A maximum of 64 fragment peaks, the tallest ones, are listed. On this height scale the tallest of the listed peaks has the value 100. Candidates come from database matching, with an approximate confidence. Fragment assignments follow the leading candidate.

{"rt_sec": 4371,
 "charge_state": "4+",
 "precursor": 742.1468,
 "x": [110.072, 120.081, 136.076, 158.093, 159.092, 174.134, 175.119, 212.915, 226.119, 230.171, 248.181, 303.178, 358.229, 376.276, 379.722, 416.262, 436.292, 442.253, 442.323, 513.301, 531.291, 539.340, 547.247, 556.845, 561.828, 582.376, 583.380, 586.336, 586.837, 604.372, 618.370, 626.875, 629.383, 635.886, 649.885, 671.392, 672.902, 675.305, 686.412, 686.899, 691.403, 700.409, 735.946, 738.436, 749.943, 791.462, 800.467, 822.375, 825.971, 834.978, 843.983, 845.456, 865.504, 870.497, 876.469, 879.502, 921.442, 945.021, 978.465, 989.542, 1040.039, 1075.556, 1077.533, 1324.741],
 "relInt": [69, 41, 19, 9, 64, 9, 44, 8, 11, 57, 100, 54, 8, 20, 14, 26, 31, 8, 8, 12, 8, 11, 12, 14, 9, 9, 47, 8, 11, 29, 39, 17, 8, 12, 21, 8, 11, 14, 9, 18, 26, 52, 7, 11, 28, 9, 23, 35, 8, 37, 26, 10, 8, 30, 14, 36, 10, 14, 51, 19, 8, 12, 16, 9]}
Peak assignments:
- 175.119: y1 +R
- 303.178: y2 +Q
- 547.247: y4 +ED
- 675.305: y5 +Q
- 822.375: y6 +F
- 921.442: y7 +V
- 978.465: y8 +G
- 1077.533: y9 +V
- 436.292: b4^2
- 556.845: b7^2 +PGS
- 649.885: b8^2 +W
- 700.409: b9^2 +T
- 749.943: b10^2 +V
- 800.467: b11^2 +T
- 843.983: b12^2 +S
- 879.502: b13^2 +A
- 945.021: b14^2 +M
- 158.093: y1-NH3
- 691.403: b9-H2O^2
- 791.462: b11-H2O^2
- 834.978: b12-H2O^2
- 870.497: b13-H2O^2
- 583.380: internal QK(tmt)P
- 120.081: imm F
- 159.092: imm W
- 230.171: intact tag
ID: (tmt)-GVQK(tmt)PGSWTVTSAMVGVFQEDQR, confident
Modified residues: a TMT 6/10/11-plex tag on the N-terminus and a TMT 6/10/11-plex tag on K4 | Chemical formula: C125[13C]8H211N33[15N]2O39S | Intensity explained: 56% | Backbone bonds with an ion: 16 of 22 | Taxon: Synechococcus elongatus | Residues whose order the peaks leave open: G1-K4, P5-S7, E20-D21

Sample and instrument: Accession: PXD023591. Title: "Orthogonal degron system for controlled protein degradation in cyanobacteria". The material is from Synechococcus elongatus PCC 7942 = FACHB-805. Peptides were produced with trypsin as the protease.